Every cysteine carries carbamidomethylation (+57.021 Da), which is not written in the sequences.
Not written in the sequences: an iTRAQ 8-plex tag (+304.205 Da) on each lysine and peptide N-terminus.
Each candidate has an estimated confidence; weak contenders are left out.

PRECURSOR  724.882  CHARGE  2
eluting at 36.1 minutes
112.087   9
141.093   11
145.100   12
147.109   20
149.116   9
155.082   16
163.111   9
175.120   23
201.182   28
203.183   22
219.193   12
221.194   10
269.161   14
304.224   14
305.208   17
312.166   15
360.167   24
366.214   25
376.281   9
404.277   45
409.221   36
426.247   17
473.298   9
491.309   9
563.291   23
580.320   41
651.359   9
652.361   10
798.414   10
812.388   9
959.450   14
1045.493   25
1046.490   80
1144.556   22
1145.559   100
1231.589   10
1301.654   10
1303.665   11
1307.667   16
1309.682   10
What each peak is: 175.120 (y1), 426.247 (y4), 580.320 (y6), 651.359 (y7), 1045.493 (y10), 404.277 (b1), 491.309 (b2), 798.414 (b4), 312.166 (y3-17), 409.221 (y4-17), 563.291 (y6-17), 473.298 (b2-18), 376.281 (a1), 112.087 (immonium R-17)
Ranked matches:
1) VSFCAPGPPGR | 99%
Mods: only the fixed ones | Elemental formula: C57[13C]7H101N18[15N]O17S | Monoisotopic mass: 1447.7549 Da | Intensity explained: 34% | Backbone bonds with an ion: 6 of 10 | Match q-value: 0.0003 | Order not fixed by the main ion series: F3-C4, P6-G7, P8-G10

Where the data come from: Material from Capra hircus was analysed. The protease here was trypsin. Acquired on Q Exactive HF.